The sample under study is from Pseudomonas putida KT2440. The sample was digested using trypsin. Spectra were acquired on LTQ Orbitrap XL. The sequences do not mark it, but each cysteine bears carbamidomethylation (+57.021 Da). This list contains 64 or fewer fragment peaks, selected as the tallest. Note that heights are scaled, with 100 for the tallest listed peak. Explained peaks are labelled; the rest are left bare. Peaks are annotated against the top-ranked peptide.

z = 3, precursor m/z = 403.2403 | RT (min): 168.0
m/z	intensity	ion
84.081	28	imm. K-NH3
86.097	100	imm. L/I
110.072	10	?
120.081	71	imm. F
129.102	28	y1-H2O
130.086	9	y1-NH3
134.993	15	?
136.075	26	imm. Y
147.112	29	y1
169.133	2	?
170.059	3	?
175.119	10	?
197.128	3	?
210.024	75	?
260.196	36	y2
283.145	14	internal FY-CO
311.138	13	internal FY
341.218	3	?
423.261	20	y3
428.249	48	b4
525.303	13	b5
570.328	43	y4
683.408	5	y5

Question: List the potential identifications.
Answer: DKALPLFYLK (0.99)

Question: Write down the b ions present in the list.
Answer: b4 and b5.

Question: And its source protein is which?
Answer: Chemotaxis protein CheA (cheA, Q88EW4), residues 654 to 663.

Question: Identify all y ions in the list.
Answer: y1, y2, y3, y4 and y5.

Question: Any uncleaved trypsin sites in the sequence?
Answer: 1 (after K2).